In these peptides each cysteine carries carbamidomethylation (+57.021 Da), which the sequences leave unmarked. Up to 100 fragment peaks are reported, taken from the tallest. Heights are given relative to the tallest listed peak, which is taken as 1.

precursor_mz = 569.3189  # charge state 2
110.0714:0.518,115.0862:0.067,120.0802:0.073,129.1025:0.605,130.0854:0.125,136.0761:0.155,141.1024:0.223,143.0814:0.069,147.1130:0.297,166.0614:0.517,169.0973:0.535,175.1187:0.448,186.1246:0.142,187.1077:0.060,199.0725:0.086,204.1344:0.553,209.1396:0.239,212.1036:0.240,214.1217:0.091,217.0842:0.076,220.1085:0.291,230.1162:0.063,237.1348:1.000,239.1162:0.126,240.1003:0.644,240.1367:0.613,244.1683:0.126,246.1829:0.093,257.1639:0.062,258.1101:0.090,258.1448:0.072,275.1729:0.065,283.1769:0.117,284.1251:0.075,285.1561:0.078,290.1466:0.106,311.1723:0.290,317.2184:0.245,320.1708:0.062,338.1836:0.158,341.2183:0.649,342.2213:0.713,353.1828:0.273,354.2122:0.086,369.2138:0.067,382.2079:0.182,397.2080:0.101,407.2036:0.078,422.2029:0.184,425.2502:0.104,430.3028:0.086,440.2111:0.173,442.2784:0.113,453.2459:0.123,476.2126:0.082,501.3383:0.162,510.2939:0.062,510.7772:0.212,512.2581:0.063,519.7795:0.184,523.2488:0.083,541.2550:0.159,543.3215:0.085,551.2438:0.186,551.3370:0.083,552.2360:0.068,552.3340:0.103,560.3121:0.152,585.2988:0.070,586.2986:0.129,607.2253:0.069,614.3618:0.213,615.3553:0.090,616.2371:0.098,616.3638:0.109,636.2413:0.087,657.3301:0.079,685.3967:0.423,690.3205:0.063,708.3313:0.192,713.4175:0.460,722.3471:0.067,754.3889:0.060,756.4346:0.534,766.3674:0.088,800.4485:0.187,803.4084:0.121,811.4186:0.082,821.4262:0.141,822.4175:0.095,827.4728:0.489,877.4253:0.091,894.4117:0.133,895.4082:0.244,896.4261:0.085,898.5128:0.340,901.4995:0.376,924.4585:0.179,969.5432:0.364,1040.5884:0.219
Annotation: y1 +R at 175.1187, y4 +PAV at 442.2784, y5 +T at 543.3215, y6 +A at 614.3618, y7 +A at 685.3967, y8 +A at 756.4346, y9 +A at 827.4728, y10 +A at 898.5128, y11 +A at 969.5432, y12 +A at 1040.5884, b2 +PA at 169.0973, b3 +A at 240.1367, b4 +A at 311.1723, b5 +A at 382.2079, b6 +A at 453.2459, y2-NH3 at 257.1639, y4-NH3 at 425.2502, a2 at 141.1024, a4 at 283.1769, a5 at 354.2122, prec-H2O 2+ at 560.3121, internal AAAA at 285.1561, internal TPAV at 369.2138
Sequences that fit:
1) PAAAAAAATPAVR - 99%
PTMs: none; Chemical formula: C49H84N16O15; Calculated monoisotopic mass: 1136.6302 Da; Matched intensity: 29%; Backbone bonds with an ion: 10 of 12; Source protein: Polyadenylate-binding protein 1 (PABPC1, P61286); Location: 494-506; Protein's organism: Bos taurus; Observed mass: 1136.623 Da; Residues the ladder does not order: P10-V12

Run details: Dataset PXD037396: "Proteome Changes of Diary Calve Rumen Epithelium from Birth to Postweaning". The specimen is from Bos taurus. Sample details: strain: Holstein; material: rumen epithelium. Proteolysis was carried out with trypsin. Measured on Q Exactive HF (HCD).